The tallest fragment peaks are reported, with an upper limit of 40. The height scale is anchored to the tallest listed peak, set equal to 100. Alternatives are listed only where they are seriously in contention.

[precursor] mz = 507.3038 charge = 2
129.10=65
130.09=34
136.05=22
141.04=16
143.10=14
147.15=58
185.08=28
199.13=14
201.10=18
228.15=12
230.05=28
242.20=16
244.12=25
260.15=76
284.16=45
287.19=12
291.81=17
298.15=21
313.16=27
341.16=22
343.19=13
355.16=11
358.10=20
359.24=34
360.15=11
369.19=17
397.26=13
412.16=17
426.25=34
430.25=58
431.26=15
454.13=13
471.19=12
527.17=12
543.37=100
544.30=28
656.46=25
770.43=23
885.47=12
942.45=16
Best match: no reliable match
Measured neutral mass: 1012.593 Da

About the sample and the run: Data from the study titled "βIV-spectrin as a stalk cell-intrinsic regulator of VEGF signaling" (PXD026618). The sample originates from Mus musculus. Cell lysates in-gel digested with trypsin or in-solution digested with sequential TiO2/Fe-NTA phosphopeptide enrichment (n=3 per group); nanoLC-ESI-MS/MS positive mode on Orbitrap Fusion Lumos; Mascot/Scaffold search, Progenesis label-free quantification. Mass spectrometer used: Orbitrap Fusion Lumos. MS2 resolution: low (0.5 m/z tolerance).